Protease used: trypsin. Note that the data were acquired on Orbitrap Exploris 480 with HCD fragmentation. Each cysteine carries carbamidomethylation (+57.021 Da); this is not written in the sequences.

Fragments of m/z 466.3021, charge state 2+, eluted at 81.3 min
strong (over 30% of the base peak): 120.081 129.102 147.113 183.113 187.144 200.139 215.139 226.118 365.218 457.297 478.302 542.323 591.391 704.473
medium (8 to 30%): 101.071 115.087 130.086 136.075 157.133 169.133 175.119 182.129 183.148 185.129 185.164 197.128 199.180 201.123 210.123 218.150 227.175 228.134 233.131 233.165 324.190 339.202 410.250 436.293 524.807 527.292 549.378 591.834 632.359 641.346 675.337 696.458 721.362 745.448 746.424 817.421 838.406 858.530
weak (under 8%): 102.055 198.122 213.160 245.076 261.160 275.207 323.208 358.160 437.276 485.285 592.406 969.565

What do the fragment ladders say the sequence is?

A precursor at m/z 466.3021 with charge 2+ means a neutral mass of 930.590 Da.

The y series is read from the C-terminus and starts from water plus a proton (19.018):
y1 147.113: +128.095 = K
y2 218.150: +71.037 = A
y3 365.218: +147.068 = F
y4 478.302: +113.084 = L/I
y5 591.391: +113.089 = L/I
y6 704.473: +113.082 = L/I
What remains between the final y ion and the whole peptide (MH+)? 227.12 = a gap that fits A + R, or L/I + N, or Q + V (order open)

What the steps support is (227.12 Da)LLLFAK; they leave the rest open. L is written for L/I.

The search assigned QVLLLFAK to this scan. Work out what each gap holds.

Gap 227.12 -> QV (227.127)
Total: 930.590 Da calculated, 930.590 Da from the precursor.

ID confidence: 99%
Annotation: 101.071: a1, 120.081: imm F, 129.102: y1-H2O, 130.086: y1-NH3, 147.113: y1, 200.139: a2, 201.123: y2-NH3, 210.123: b2-H2O, 218.150: y2, 228.134: b2, 323.208: b3-H2O, 324.190: b3-NH3, 365.218: y3, 436.293: b4-H2O, 437.276: b4-NH3, 457.297: prec-H2O 2+, 478.302: y4, 549.378: b5-H2O, 591.391: y5, 704.473: y6